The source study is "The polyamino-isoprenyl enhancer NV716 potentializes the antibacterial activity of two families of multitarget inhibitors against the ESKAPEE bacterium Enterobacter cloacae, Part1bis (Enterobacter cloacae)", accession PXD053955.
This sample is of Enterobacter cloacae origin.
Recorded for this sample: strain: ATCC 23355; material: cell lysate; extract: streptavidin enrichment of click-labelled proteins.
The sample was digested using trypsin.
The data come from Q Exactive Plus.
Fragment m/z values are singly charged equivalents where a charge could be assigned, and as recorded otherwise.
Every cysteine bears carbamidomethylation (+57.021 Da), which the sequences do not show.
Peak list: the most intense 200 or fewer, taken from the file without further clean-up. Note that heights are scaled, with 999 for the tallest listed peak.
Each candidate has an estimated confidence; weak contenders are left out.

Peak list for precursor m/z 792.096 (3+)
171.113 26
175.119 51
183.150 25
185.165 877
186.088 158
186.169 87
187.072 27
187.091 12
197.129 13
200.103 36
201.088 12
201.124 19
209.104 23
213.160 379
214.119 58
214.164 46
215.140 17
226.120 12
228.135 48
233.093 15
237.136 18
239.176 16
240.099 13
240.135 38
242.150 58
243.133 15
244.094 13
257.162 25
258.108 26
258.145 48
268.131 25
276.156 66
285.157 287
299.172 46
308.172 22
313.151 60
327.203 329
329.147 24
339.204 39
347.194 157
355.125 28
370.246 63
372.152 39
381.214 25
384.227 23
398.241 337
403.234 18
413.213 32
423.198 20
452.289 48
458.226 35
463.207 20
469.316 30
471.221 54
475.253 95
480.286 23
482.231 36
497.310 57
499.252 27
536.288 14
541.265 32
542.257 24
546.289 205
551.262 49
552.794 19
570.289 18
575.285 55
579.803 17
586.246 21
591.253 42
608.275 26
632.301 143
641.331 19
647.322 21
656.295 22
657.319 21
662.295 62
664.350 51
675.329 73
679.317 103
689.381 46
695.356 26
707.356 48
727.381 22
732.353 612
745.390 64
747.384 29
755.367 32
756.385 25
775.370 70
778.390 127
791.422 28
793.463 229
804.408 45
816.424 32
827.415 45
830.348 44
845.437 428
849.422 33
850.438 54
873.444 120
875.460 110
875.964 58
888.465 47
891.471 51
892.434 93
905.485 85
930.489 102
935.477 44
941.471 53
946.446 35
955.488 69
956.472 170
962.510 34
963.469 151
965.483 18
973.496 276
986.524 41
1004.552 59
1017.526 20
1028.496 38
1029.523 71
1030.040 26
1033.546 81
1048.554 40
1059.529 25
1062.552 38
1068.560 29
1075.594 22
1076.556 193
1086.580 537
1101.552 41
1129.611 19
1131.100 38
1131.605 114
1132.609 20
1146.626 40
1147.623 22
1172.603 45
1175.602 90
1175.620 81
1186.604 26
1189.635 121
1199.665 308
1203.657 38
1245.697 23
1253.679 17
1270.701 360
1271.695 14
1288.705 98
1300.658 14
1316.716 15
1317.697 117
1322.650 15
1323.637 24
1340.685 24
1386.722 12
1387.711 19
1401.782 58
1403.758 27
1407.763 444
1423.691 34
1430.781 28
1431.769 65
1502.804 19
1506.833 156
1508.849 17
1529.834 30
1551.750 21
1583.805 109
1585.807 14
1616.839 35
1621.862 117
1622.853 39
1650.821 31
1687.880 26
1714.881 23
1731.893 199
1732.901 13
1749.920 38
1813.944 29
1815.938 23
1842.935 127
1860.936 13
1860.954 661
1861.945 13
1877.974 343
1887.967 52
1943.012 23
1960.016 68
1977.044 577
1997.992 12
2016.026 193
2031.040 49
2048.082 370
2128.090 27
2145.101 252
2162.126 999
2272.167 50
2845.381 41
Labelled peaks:
  2162.13 y20+
  185.17 a2+
  1860.95 y17-NH3+
  732.35 y7+
  1977.04 y18+
  1086.58 y10+
  1407.76 y13+
  845.44 y8+
  213.16 b2+
  2048.08 y19+
  1270.70 y12+
  1877.97 y17+
  398.24 b4+
  327.20 b3+
  1199.67 y11+
  285.16 internal VNA
  973.50 y9+
  2145.10 y20-NH3+
  546.29 y5+
  1731.89 y16-H2O+
  956.47 y9-NH3+
  186.09 internal NA
  347.19 y3+
  1506.83 y14+
  1621.86 y15+
  875.46 y16++
  930.49 y17-H2O++
  1288.71 b12+
  475.25 y4+
  186.17 a2+ iso1
  1175.62 b11+
  675.33 y6+
  955.49 y9-H2O+
  1960.02 y18-NH3+
  276.16 y2+
  370.25 a4+
  1401.78 b13+
  214.12 internal VN
  242.15 internal LQ
  875.96 y16++ iso1
  497.31 b5+
  850.44 b8-H2O+
  471.22 internal VQQD
  2031.04 y19-NH3+
  228.14 internal VQ
  258.15 y2-H2O+
  299.17 internal AVQ
  214.16 b2+ iso1
  372.15 internal QQD
  1622.85 y15+ iso1
  1131.10 y21++
  1749.92 y16+
  200.10 internal AQ
  458.23 y4-NH3+
  413.21 internal NAVQ
  1529.83 b14+
  469.32 a5+
  187.07 internal GE
  171.11 internal AV
  258.11 internal GEA
  381.21 b4-NH3+
  329.15 internal EAQ
  384.23 internal VNAV
  480.29 b5-NH3+
  209.10 internal HA
  1147.62 a11+
  308.17 internal VHA
  657.32 y6-H2O+
  423.20 internal DVHA
  552.79 b10++
  237.14 internal VH
  1253.68 y12-NH3+
  579.80 b11-NH3++
  1271.70 y12+ iso1
  240.10 internal GEA-H2O
  244.09 internal QD
  1861.95 y17-NH3+ iso1
  1732.90 y16-H2O+ iso1
  187.09 internal NA iso1
  201.09 internal EA
First choice: LVNAVQQDVHAILQLGEAQAEK
Assignment confidence: 0.99
PTMs: none | Molecular formula: C103H172N30O34 | Calculated monoisotopic mass: 2373.2652 Da | Explained intensity: 68% | Backbone bonds with an ion: 20 of 21 | From protein: RNA polymerase-associated protein RapA (rapA, A0A7H8U9C5) | Residues: 876-897 | Species: Enterobacter cloacae